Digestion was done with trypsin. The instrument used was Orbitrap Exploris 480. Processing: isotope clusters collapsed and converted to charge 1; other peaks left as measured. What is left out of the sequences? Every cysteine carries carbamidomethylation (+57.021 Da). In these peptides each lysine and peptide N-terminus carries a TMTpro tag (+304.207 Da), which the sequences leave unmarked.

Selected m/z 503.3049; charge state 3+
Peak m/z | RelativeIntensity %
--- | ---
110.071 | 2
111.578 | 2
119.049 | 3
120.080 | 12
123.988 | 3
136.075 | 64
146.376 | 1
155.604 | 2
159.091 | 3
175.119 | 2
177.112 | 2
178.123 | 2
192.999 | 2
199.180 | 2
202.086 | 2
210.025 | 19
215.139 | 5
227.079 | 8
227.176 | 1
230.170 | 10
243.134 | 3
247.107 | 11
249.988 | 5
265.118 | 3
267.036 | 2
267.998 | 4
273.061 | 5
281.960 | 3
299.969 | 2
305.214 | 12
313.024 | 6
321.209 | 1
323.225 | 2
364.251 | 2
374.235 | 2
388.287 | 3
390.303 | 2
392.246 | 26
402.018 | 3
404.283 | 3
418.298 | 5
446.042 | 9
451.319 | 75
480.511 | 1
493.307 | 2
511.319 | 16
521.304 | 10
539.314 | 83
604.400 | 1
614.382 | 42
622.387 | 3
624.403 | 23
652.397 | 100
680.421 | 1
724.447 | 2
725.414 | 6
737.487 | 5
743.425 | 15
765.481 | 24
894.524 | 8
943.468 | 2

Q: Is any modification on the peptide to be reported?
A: No modifications to list.

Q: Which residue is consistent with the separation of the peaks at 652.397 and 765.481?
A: Peak-to-peak difference 113.084; matches leucine or isoleucine (L/I), residue mass 113.084.

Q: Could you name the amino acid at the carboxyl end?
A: It is lysine (K).

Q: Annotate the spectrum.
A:
m/z 451.32: y_1
m/z 614.38: y_2
m/z 743.43: y_3
m/z 392.25: b_1
m/z 539.31: b_2
m/z 652.40: b_3
m/z 765.48: b_4
m/z 894.52: b_5
m/z 725.41: y_3-H2O
m/z 521.30: b_2-H2O
m/z 364.25: a_1
m/z 511.32: a_2
m/z 624.40: a_3
m/z 737.49: a_4
m/z 199.18: internal LL-CO
m/z 215.14: internal LE-CO
m/z 227.18: internal LL
m/z 243.13: internal LE
m/z 120.08: Imm-F
m/z 136.08: Imm-Y
m/z 305.21: intact tag

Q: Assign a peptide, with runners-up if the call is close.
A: SFLLEYK
Estimated confidence: 0.99
Close rivals: none in contention

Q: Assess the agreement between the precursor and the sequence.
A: Calc. m/z 503.3054, error -1.0 ppm.